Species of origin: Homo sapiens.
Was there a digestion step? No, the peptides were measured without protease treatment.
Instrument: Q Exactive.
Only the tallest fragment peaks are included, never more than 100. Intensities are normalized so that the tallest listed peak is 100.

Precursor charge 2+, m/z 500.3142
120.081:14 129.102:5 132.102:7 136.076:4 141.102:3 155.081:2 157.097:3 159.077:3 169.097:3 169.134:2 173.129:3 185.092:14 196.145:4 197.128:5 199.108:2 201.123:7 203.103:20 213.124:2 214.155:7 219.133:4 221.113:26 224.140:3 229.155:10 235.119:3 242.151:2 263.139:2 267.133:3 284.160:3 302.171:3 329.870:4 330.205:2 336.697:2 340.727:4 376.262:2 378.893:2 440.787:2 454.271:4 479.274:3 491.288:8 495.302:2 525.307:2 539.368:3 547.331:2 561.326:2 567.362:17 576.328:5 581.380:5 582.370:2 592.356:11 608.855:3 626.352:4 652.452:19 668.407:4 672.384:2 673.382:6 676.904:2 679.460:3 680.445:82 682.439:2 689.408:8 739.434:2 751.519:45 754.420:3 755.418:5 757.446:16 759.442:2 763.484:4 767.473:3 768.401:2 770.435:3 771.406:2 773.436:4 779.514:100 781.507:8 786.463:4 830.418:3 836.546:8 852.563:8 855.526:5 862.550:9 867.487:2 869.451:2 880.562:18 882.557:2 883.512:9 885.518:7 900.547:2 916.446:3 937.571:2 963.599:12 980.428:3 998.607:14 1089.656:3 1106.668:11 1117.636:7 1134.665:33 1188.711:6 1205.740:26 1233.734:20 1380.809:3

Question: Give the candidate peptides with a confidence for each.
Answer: VPRTIIVTT, 99%

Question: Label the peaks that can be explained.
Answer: y2+ 221.113; y8+ 900.547; b2+ 197.128; b5+ 567.362; b6+ 680.445; b6++ 340.727; b7+ 779.514; b8+ 880.562; b8++ 440.787; y2-H2O+ 203.103; y3-H2O+ 302.171; b8-H2O+ 862.550; a2+ 169.134; a5+ 539.368; a6+ 652.452; a7+ 751.519; a8+ 852.563; internal PRTII 581.380